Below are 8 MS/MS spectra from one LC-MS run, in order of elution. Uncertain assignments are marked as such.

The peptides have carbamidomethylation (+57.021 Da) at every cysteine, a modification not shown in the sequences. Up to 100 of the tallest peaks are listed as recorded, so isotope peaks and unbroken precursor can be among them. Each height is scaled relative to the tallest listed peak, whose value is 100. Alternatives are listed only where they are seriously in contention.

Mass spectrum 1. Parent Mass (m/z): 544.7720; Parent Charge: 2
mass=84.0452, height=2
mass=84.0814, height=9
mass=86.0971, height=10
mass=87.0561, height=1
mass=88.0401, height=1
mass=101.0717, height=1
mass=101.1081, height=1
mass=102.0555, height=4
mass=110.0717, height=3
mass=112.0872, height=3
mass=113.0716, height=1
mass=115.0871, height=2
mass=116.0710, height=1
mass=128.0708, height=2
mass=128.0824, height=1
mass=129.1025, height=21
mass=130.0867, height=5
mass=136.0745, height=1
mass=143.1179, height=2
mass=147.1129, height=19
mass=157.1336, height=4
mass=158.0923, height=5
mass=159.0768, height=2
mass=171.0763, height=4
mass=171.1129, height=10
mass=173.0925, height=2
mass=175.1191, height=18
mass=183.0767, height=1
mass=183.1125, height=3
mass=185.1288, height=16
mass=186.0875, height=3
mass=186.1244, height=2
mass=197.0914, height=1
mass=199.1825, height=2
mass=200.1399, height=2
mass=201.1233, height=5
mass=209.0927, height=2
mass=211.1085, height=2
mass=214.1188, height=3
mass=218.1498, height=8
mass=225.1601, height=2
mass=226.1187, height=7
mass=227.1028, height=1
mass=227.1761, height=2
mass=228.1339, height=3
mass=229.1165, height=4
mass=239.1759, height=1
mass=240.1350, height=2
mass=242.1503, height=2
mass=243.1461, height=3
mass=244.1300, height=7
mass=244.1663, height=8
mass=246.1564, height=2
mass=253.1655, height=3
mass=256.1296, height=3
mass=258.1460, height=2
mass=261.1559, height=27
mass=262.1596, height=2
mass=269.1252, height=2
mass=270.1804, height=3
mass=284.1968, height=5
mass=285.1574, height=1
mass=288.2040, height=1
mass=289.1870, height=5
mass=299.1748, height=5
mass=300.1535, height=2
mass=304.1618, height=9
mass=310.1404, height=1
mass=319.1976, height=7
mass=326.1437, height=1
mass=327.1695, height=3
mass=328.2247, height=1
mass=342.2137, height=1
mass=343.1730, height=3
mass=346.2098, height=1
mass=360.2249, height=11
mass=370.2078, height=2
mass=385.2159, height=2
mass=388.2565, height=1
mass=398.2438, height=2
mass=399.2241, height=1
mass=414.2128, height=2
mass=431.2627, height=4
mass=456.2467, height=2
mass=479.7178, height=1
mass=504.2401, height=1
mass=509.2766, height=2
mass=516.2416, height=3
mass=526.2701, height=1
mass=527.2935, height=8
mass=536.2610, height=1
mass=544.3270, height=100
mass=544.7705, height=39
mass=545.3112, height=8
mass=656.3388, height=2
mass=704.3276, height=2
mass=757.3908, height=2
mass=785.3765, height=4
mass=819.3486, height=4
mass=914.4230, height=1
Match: LRDAEAEER [strong]
Formula: C43H73N15O18 | Theoretical neutral mass: 1087.5258 Da | Error: +3.3 ppm | Precursor neutral mass: 1087.529 Da
Assigned peaks: Imm-E-H2O at 84.0452 | Imm-L/I at 86.0971 | Imm-D at 88.0401 | Imm-E at 102.0555 | Imm-R-NH3 at 112.0872 | y1-NH3 at 158.0923 | y1 at 175.1191 | b2-NH3 at 253.1655 | y2 at 304.1618 | b3 at 385.2159 | y8-NH3 2+ at 479.7178 | y4 at 504.2401 | parent-NH3 2+ at 536.2610 | parent 2+ at 544.7705 | b6 at 656.3388 | y6 at 704.3276 | b7 at 785.3765 | y7 at 819.3486 | b8 at 914.4230

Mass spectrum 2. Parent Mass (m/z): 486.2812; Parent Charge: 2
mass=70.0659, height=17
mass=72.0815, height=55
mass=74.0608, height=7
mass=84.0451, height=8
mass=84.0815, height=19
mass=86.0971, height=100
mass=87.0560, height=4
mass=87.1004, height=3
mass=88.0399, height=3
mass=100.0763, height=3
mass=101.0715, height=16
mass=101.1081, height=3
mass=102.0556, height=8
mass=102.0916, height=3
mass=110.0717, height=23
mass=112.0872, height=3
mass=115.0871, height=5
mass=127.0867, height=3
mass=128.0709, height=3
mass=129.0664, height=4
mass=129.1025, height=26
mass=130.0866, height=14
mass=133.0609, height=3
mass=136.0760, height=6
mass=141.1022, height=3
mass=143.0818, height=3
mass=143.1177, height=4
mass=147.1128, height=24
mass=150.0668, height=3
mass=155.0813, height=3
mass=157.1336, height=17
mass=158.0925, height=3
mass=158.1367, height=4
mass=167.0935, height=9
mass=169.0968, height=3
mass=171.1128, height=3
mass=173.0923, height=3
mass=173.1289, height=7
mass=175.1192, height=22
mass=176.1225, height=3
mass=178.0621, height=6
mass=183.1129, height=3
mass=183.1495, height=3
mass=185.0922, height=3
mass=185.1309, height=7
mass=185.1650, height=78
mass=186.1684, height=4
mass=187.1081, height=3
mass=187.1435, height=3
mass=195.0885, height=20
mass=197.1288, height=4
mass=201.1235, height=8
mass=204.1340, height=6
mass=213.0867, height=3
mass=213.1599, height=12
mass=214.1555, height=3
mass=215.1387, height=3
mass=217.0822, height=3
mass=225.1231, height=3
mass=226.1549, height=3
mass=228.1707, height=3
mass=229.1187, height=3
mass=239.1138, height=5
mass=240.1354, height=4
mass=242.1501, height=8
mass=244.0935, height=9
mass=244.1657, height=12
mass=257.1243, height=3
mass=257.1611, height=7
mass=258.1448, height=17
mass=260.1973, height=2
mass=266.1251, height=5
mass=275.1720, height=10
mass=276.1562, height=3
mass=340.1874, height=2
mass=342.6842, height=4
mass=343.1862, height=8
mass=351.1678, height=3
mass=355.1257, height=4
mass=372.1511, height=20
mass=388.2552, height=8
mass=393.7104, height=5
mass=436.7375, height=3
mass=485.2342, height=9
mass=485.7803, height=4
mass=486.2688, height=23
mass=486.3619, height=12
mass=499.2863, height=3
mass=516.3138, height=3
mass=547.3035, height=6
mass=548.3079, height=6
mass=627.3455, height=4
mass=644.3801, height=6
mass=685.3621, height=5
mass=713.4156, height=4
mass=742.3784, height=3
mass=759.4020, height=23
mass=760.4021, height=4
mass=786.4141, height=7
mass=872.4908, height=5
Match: VIDQQIQK [very strong]
Formula: C42H74N12O14 | Theoretical neutral mass: 970.5447 Da | Error: +3.2 ppm | Precursor neutral mass: 970.548 Da
Assigned peaks: Imm-V at 72.0815 | Imm-Q-NH3 at 84.0451 | Imm-K-NH3 at 84.0815 | Imm-L/I at 86.0971 | Imm-L/I iso1 at 87.1004 | Imm-D at 88.0399 | Imm-Q at 101.0715 | Imm-K at 101.1081 | y1-H2O at 129.1025 | y1-NH3 at 130.0866 | y1 at 147.1128 | a2 at 185.1650 | a2 iso1 at 186.1684 | int ID-CO at 201.1235 | b2 at 213.1599 | int QI-CO at 214.1555 | int ID at 229.1187 | int QI at 242.1501 | int DQ at 244.0935 | int QQ at 257.1243 | y2-H2O at 257.1611 | y2-NH3 at 258.1448 | y2 at 275.1720 | int DQQ at 372.1511 | y3 at 388.2552 | int IDQQ at 485.2342 | y4-NH3 at 499.2863 | y4 at 516.3138 | y5-NH3 at 627.3455 | y5 at 644.3801 | y6-NH3 at 742.3784 | y6 at 759.4020 | y6 iso1 at 760.4021 | y7 at 872.4908

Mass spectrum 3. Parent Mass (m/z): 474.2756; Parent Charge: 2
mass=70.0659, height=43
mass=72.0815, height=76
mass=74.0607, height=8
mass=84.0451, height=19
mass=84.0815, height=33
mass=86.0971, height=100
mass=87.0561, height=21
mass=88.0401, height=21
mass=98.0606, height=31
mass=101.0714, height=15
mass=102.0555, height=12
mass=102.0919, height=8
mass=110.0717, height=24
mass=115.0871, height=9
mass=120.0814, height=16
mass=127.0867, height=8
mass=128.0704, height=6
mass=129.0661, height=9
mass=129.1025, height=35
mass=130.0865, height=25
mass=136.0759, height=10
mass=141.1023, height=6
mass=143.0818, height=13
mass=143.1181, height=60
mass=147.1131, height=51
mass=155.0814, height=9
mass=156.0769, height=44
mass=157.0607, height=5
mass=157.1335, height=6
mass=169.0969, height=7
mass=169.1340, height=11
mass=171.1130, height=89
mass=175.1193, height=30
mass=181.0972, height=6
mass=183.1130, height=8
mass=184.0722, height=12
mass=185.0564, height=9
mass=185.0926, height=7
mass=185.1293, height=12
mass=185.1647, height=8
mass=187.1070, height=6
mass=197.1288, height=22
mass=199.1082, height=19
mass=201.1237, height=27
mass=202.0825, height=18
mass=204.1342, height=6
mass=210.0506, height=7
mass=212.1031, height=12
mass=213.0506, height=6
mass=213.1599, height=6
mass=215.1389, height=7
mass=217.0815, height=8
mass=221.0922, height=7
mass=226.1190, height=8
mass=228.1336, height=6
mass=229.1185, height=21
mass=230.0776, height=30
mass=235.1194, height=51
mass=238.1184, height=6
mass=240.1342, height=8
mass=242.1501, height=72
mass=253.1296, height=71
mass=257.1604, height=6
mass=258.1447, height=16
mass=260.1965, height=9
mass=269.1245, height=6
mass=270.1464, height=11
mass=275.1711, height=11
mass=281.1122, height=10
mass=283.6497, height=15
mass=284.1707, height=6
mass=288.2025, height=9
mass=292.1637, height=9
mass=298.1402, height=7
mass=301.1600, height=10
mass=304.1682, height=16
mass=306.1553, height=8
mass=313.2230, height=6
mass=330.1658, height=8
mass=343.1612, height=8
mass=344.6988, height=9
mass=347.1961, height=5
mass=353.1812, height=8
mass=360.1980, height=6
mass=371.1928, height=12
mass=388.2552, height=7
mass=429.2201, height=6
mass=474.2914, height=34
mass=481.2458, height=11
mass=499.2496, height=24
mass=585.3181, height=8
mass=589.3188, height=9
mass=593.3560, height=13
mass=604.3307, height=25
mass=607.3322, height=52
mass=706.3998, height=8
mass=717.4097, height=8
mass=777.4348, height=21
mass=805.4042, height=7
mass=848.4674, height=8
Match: VAAFDRLR [weak]
Precursor neutral mass: 946.537 Da
Assigned peaks: Imm-V at 72.0815 | Imm-L/I at 86.0971 | Imm-D at 88.0401 | Imm-F at 120.0814 | a2 at 143.1181 | b2 at 171.1130 | y1 at 175.1193 | b3 at 242.1501 | y2 at 288.2025 | y5-H2O 2+ at 344.6988 | y5 at 706.3998 | y6 at 777.4348 | y7 at 848.4674

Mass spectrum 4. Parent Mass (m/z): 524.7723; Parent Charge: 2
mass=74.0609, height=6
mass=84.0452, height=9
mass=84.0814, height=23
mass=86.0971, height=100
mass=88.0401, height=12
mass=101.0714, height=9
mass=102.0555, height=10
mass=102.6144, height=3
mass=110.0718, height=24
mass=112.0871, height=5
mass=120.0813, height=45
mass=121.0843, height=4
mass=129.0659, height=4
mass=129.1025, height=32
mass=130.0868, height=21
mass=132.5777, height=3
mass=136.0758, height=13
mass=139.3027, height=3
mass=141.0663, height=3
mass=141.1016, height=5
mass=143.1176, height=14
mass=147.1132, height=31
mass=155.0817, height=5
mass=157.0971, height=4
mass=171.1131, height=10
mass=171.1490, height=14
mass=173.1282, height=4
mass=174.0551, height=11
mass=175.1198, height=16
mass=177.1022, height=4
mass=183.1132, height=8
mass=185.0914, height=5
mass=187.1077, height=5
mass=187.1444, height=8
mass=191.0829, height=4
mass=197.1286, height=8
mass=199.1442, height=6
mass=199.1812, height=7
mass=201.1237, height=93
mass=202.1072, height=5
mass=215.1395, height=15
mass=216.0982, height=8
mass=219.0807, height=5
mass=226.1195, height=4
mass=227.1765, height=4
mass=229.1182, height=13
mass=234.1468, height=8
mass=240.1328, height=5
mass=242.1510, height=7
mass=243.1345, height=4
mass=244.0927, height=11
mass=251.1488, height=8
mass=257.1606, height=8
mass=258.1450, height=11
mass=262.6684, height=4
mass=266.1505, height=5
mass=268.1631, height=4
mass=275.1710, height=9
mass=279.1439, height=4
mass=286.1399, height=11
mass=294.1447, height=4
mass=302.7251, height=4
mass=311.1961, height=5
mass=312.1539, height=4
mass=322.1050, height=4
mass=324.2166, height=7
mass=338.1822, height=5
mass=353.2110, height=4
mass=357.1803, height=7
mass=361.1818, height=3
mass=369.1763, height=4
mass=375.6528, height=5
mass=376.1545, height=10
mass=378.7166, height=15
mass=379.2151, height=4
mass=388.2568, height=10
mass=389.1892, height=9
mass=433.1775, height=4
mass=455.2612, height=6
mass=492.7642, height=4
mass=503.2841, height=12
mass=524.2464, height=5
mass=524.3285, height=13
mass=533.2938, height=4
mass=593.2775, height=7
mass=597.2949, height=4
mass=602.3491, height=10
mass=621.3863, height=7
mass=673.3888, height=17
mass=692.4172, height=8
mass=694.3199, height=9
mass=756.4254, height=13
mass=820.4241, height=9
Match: DLM[+15.9949]AVDLQK [very strong]
Formula: C44H77N11O16S | Theoretical neutral mass: 1047.5270 Da | Error: +2.9 ppm | Precursor neutral mass: 1047.530 Da
Assigned peaks: Imm-Q-NH3 at 84.0452 | Imm-K-NH3 at 84.0814 | Imm-L/I at 86.0971 | a1 at 88.0401 | Imm-Q at 101.0714 | y1-H2O at 129.1025 | y1-NH3 at 130.0868 | y1 at 147.1132 | a2 at 201.1237 | b2 at 229.1182 | y2-H2O at 257.1606 | y2-NH3 at 258.1450 | y2 at 275.1710 | int AVD at 286.1399 | b3-CH4SO at 312.1539 | int DLQ at 357.1803 | b3 at 376.1545 | y3 at 388.2568 | int M[+15.9949]AVD at 433.1775 | y4 at 503.2841 | y5 at 602.3491 | y6 at 673.3888 | y7-CH4SO at 756.4254 | y7 at 820.4241

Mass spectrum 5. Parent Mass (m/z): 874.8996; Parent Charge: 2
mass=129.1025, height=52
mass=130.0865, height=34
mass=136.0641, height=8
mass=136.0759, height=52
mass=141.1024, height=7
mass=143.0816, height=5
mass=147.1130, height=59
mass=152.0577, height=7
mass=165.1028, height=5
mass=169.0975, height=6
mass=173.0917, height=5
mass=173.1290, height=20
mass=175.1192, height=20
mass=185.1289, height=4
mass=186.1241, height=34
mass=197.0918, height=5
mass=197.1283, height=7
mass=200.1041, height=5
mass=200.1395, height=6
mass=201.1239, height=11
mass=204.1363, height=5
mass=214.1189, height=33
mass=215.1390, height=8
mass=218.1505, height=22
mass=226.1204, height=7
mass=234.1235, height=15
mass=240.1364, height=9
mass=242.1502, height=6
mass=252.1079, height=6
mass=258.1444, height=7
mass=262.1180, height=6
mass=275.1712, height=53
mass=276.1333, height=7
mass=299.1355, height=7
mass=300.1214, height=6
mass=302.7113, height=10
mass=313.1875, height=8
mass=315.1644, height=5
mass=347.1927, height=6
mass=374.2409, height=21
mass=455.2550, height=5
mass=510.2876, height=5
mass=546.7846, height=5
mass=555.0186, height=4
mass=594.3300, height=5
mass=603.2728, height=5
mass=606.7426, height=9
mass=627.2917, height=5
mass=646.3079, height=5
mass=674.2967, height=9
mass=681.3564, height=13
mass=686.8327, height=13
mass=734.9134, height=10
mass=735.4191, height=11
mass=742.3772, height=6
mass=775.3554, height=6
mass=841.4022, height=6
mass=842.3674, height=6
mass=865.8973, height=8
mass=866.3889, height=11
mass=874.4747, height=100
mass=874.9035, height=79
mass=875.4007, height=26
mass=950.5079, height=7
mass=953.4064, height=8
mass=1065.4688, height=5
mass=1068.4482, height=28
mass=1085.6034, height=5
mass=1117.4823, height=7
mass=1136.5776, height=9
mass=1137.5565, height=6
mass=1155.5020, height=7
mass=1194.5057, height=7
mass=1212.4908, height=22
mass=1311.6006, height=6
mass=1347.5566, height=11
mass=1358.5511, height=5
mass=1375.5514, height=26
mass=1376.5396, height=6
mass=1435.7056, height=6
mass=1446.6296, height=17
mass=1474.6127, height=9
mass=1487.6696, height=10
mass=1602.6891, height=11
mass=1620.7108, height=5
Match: NFDSDRFADSGYVGAK [very strong]
Formula: C76H109N21O27 | Theoretical neutral mass: 1747.7802 Da | Error: +2.6 ppm | Precursor neutral mass: 1747.785 Da
Assigned peaks: y1-H2O at 129.1025 | y1-NH3 at 130.0865 | Imm-Y at 136.0759 | y1 at 147.1130 | y2-H2O at 200.1395 | y2-NH3 at 201.1239 | y2 at 218.1505 | a2 at 234.1235 | y3-NH3 at 258.1444 | b2 at 262.1180 | y3 at 275.1712 | y4 at 374.2409 | y6 at 594.3300 | b11 2+ at 606.7426 | y7 at 681.3564 | y13 2+ at 686.8327 | parent-H2O 2+ at 865.8973 | parent-NH3 2+ at 866.3889 | b8 at 953.4064 | b9 at 1068.4482 | b11 at 1212.4908 | a12 at 1347.5566 | b12-NH3 at 1358.5511 | b12 at 1375.5514 | a13 at 1446.6296 | b13 at 1474.6127 | y14 at 1487.6696 | b15 at 1602.6891

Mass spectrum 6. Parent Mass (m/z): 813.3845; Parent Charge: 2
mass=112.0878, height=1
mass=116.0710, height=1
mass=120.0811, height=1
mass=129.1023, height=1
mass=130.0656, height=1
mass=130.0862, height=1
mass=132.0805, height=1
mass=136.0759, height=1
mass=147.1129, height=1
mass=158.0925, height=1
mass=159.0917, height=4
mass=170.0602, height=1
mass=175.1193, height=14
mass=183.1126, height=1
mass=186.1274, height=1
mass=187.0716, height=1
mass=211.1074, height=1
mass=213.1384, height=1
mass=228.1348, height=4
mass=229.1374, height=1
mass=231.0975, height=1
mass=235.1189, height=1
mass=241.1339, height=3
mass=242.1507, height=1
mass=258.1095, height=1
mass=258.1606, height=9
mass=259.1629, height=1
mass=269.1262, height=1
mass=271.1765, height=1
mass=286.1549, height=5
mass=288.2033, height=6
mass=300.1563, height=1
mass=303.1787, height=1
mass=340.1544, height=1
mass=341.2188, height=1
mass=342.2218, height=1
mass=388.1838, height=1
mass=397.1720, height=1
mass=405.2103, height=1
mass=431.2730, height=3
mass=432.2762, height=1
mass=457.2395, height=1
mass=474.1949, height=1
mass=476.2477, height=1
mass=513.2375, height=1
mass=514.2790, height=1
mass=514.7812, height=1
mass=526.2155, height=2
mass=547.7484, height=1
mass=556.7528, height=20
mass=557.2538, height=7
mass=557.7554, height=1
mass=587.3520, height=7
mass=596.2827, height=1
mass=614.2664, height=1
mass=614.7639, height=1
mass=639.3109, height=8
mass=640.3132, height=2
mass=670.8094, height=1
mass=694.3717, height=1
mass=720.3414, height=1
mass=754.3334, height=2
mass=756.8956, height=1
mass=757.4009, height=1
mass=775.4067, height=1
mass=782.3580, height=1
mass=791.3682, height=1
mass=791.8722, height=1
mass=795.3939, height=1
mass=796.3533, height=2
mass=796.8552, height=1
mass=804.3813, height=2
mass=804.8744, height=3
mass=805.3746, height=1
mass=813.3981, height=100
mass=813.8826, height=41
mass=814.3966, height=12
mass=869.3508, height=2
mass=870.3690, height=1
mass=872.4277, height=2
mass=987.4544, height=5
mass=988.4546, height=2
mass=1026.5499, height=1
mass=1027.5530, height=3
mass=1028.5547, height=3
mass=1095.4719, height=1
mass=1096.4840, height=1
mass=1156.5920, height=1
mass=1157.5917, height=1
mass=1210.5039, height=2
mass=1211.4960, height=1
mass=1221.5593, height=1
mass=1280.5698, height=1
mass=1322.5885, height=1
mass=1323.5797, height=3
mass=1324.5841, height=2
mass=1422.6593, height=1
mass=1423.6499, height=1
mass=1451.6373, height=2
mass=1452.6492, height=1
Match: WVIDSRDDYATER [very strong]
Formula: C70H104N20O25 | Theoretical neutral mass: 1624.7481 Da | Error: +3.9 ppm | Precursor neutral mass: 1624.754 Da
Assigned peaks: Imm-R-NH3 at 112.0878 | Imm-Y at 136.0759 | y1-NH3 at 158.0925 | Imm-W at 159.0917 | y1 at 175.1193 | int TE at 231.0975 | a2 at 258.1606 | a2 iso1 at 259.1629 | b2 at 286.1549 | y3-NH3 at 388.1838 | y3 at 405.2103 | int DSRD at 474.1949 | y4 at 476.2477 | y8 2+ at 513.2375 | y9-H2O 2+ at 547.7484 | y9 2+ at 556.7528 | y9 2+ iso1 at 557.2538 | y9 2+ iso2 at 557.7554 | y10 2+ at 614.2664 | y10 2+ iso1 at 614.7639 | y5 at 639.3109 | y5 iso1 at 640.3132 | y11 2+ at 670.8094 | y12 2+ at 720.3414 | y6 at 754.3334 | parent-H2O 2+ at 804.3813 | parent-NH3 2+ at 804.8744 | parent-NH3 2+ iso1 at 805.3746 | b7 at 872.4277 | b8 at 987.4544 | b8 iso1 at 988.4546 | y9-NH3 at 1095.4719 | y9-NH3 iso1 at 1096.4840 | y10-NH3 at 1210.5039 | b10 at 1221.5593 | y11-NH3 at 1323.5797 | y11-NH3 iso1 at 1324.5841 | y12-NH3 at 1422.6593 | a12 at 1423.6499 | b12 at 1451.6373 | b12 iso1 at 1452.6492

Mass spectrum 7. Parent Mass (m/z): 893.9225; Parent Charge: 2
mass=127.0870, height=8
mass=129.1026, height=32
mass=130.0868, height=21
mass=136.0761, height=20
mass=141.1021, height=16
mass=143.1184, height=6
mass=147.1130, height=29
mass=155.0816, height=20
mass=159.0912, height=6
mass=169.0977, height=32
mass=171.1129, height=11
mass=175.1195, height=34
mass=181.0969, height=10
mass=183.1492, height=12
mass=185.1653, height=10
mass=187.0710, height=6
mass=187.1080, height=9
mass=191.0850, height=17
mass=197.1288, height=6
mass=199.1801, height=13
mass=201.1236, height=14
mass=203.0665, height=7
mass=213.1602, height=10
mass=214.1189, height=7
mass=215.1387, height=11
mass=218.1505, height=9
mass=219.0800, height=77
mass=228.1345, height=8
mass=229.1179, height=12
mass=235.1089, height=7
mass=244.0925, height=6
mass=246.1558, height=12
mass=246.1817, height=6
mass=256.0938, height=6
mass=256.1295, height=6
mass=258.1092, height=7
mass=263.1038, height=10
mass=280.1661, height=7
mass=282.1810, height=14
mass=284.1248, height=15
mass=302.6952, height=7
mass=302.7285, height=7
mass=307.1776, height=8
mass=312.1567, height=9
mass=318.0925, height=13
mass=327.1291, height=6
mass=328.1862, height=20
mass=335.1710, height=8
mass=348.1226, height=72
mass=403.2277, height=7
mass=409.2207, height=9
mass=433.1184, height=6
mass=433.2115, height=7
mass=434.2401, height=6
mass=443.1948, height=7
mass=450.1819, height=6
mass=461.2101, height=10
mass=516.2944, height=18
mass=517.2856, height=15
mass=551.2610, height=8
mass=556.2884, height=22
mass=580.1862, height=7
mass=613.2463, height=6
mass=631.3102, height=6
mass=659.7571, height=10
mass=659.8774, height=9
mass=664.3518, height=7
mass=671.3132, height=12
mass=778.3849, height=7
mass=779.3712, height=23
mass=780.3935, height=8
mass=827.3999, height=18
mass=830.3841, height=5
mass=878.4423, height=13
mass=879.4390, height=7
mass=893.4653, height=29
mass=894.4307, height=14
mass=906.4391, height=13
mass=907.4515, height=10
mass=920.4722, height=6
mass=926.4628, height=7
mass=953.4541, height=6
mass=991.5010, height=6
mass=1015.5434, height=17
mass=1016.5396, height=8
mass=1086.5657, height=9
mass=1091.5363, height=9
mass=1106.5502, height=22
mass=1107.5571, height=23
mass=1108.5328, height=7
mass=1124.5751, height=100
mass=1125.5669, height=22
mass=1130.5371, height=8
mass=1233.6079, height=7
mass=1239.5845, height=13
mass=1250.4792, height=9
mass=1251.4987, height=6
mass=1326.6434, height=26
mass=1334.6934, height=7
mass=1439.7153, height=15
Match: M[+15.9949]AEISDPTVGVDFYAR [very strong]
Formula: C78H119N19O27S | Theoretical neutral mass: 1785.8244 Da | Error: +3.4 ppm | Precursor neutral mass: 1785.830 Da
Assigned peaks: Imm-Y at 136.0761 | b2-CH4SO at 155.0816 | y1 at 175.1195 | a2 at 191.0850 | b2 at 219.0800 | y2 at 246.1558 | b3-CH4SO at 284.1248 | b3 at 348.1226 | y3 at 409.2207 | a4 at 433.2115 | b4-H2O at 443.1948 | b4 at 461.2101 | y4 at 556.2884 | y5 at 671.3132 | y7 at 827.3999 | y8 at 926.4628 | b10-CH4SO at 953.4541 | y10-H2O at 1106.5502 | y10-NH3 at 1107.5571 | y10 at 1124.5751 | y11 at 1239.5845 | y12 at 1326.6434 | y13 at 1439.7153

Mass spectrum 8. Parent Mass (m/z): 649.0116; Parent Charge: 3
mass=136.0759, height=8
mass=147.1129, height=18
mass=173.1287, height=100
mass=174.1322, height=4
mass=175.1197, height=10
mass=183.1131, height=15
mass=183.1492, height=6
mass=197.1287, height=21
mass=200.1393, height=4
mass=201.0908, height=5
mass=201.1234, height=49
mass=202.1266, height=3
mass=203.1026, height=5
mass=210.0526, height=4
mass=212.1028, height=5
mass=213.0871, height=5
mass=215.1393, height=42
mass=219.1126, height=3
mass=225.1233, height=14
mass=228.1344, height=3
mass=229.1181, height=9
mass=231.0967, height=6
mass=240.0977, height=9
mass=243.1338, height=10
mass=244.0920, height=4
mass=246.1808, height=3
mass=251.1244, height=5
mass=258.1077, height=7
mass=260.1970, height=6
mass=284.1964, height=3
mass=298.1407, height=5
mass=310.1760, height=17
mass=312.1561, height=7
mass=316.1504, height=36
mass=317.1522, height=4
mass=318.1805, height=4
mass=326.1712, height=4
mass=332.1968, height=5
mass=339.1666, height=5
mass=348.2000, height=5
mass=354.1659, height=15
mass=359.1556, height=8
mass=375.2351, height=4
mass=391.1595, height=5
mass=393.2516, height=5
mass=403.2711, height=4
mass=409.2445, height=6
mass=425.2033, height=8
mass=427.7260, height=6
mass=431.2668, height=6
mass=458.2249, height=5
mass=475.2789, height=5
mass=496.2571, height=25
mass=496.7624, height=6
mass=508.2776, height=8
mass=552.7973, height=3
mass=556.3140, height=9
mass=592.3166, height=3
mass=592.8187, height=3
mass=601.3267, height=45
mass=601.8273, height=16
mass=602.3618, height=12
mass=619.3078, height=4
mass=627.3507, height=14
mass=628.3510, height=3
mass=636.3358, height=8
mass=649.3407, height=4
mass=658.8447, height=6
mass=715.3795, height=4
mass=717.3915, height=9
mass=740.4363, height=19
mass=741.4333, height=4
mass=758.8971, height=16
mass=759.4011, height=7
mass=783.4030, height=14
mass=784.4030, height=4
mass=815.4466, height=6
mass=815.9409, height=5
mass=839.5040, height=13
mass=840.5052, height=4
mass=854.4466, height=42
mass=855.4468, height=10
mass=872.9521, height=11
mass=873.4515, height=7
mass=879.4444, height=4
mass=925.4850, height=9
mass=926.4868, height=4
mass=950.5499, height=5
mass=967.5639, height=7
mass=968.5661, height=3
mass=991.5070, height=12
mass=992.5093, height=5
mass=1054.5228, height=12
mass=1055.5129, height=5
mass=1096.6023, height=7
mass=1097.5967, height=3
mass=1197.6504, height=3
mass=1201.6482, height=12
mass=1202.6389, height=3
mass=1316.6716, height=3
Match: SIDISLDPLHHDNLSIR [very strong]
Formula: C84H137N25O28 | Theoretical neutral mass: 1944.0065 Da | Error: +3.3 ppm | Precursor neutral mass: 1944.013 Da
Assigned peaks: a2 at 173.1287 | a2 iso1 at 174.1322 | y1 at 175.1197 | b2-H2O at 183.1131 | int NL-CO at 200.1393 | b2 at 201.1234 | b2 iso1 at 202.1266 | int DP at 213.0871 | int NL at 228.1344 | int ID at 229.1181 | b3-H2O at 298.1407 | b3 at 316.1504 | b3 iso1 at 317.1522 | int LDP at 326.1712 | y3 at 375.2351 | y7 2+ at 427.7260 | y8 2+ at 496.2571 | y8 2+ iso1 at 496.7624 | y9 2+ at 552.7973 | y10-H2O 2+ at 592.3166 | y10-H2O 2+ iso1 at 592.8187 | y10 2+ at 601.3267 | y10 2+ iso1 at 601.8273 | y5 at 602.3618 | y11 2+ at 658.8447 | y12 2+ at 715.3795 | y6 at 717.3915 | y13 2+ at 758.8971 | y13 2+ iso1 at 759.4011 | y14 2+ at 815.4466 | y14 2+ iso1 at 815.9409 | y7 at 854.4466 | y7 iso1 at 855.4468 | y15 2+ at 872.9521 | y15 2+ iso1 at 873.4515 | y8 at 991.5070 | y8 iso1 at 992.5093 | y10 at 1201.6482 | y11 at 1316.6716
Apparently also in the isolation window: VTEQVLAFVYK (2+, m/z 648.87): y1 at 147.1129 | y2 at 310.1760 | y3 at 409.2445 | b4 at 458.2249 | y4 at 556.3140 | y5 at 627.3507 | y6 at 740.4363 | y7 at 839.5040 | y8 at 967.5639 | y9 at 1096.6023 | y10 at 1197.6504

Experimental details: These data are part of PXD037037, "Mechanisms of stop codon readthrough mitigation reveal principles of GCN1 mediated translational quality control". Organisms in this study: Caenorhabditis elegans and Homo sapiens. Digested with trypsin. The instrument in this experiment was Q Exactive HF; ions were fragmented by HCD.